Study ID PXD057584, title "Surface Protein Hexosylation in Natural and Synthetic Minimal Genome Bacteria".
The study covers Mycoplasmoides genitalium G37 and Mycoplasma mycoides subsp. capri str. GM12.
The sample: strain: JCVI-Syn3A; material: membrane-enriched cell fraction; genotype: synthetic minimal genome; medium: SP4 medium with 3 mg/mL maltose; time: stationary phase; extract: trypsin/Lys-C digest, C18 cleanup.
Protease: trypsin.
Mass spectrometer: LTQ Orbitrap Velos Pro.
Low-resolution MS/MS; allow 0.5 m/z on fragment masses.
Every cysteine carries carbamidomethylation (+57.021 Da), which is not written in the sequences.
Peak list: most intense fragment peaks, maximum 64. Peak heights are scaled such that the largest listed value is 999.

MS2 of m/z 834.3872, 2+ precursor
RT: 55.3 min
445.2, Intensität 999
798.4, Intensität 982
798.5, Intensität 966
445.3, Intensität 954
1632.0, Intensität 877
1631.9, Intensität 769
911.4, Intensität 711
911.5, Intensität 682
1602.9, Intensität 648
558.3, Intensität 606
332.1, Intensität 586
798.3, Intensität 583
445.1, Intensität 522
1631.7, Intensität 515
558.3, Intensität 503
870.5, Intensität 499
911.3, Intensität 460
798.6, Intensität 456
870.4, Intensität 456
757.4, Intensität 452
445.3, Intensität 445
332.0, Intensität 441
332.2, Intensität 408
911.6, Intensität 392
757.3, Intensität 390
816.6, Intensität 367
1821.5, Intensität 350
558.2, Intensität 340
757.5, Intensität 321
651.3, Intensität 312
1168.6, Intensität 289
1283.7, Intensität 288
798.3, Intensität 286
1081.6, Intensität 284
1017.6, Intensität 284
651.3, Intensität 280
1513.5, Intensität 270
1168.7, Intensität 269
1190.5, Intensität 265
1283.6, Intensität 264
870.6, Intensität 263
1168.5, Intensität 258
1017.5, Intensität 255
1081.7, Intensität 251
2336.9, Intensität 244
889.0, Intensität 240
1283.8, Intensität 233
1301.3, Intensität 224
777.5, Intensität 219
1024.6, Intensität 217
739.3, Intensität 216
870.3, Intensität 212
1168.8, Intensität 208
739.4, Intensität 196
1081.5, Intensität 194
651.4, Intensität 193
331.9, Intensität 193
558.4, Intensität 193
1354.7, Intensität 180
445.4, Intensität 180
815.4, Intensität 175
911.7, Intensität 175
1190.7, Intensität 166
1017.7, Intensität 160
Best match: GGQAADSGIIFNDQM(ox)K
Estimated probability: 90%
Calculated mass: 1666.7621 Da
Backbone bonds with an ion: 9 of 15
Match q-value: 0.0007
Source protein: Alanine--tRNA ligase (alaS, P61704)
Location: 513-528
Order not fixed by the main ion series: Q3-A4, N12-K16
Annotated peaks: {"798.4": "y6", "911.4": "y7", "870.5": "b10", "757.4": "b9", "651.3": "y5", "1168.6": "y10", "1283.7": "y11", "1081.6": "y9", "1017.6": "b11", "777.5": "y14 2+", "1024.6": "y8", "739.3": "b9-H2O", "1354.7": "y12"}